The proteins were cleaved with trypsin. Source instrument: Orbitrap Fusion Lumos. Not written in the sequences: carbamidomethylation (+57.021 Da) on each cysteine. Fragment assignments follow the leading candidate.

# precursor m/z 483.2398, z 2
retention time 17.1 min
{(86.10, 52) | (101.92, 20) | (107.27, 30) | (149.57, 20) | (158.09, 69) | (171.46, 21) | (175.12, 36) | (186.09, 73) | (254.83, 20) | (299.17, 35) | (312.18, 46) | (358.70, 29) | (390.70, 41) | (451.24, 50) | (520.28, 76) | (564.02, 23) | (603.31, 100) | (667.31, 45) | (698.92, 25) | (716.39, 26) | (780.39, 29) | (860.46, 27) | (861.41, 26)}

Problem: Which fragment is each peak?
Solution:
* 86.10 = imm(L/I)
* 158.09 = a2
* 175.12 = y1
* 186.09 = b2
* 299.17 = b3
* 312.18 = y2
* 358.70 = y6-64(2+)
* 390.70 = y6(2+)
* 451.24 = parent-64(2+)
* 520.28 = y4
* 603.31 = y5-64
* 667.31 = y5
* 716.39 = y6-64
* 780.39 = y6

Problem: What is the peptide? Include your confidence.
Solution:
1. NAIM[Oxidation]AHHR (confidence 0.99)

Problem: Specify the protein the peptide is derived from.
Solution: Small ribosomal subunit protein uS8 (rpsH, A0A0S3UJH9), residues 14 to 21.

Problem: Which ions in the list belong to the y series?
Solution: y1, y2, y4, y5 and y6.

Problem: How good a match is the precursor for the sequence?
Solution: m/z (calc) = 483.2403; error = -1.1 ppm.

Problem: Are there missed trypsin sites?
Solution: The peptide contains none.